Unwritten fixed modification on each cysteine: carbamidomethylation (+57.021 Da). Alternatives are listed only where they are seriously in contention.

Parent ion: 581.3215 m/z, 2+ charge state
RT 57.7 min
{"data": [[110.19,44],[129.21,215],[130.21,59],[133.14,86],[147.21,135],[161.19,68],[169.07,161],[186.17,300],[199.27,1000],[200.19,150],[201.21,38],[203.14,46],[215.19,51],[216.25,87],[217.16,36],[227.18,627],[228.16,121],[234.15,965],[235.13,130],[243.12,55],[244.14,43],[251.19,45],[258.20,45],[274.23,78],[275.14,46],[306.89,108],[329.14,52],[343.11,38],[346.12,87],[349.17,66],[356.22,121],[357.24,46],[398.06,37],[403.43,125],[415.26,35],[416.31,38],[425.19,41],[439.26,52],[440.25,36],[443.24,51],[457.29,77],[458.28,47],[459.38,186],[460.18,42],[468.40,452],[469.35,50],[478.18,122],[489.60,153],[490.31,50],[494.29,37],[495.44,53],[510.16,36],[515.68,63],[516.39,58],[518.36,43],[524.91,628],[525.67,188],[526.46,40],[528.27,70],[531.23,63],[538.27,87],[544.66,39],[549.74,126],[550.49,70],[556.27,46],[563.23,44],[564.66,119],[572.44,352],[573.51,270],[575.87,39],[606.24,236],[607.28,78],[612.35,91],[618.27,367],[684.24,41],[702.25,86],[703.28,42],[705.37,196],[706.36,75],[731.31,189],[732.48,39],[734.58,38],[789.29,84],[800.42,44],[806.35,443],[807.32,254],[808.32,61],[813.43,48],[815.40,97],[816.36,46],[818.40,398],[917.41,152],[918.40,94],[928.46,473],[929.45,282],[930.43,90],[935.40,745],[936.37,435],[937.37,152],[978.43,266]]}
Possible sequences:
- ILETVKEDSK: secure
Modifications: none; Error: -0.4 ppm; Backbone bonds with an ion: 9 of 9; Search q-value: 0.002; Order not fixed by the main ion series: none
Peak annotations:
147.21: y1+
234.15: y2+
349.17: y3+
478.18: y4+
606.24: y5+
705.37: y6+
806.35: y7+
935.40: y8+
468.40: y8++
524.91: y9++
227.18: b2+
356.22: b3+
457.29: b4+
556.27: b5+
813.43: b7+
928.46: b8+
917.41: y8-H2O+
439.26: b4-H2O+
538.27: b5-H2O+
199.27: a2+
528.27: a5+
572.44: prec-H2O++
607.28: y5+ isotope
706.36: y6+ isotope
807.32: y7+ isotope
929.45: b8+ isotope
936.37: y8+ isotope

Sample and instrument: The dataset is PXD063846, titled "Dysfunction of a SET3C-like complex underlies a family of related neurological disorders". The sample analysed here came from Mus musculus. Immunoprecipitation of tagged baits from transfected human 293 cells; in-gel or FASP trypsin digestion; nanoLC on 50 cm EASY-Spray C18 column, 190 min gradient; Orbitrap Fusion Lumos DDA or Orbitrap Exploris 480 DIA; MaxQuant. Sample conditions: material: cells; treatment: bait: wild-type EGFP-ANKRD11. Proteins were digested with trypsin. Fragmentation was done with HCD. Expect fragment mass errors of up to 0.5 m/z.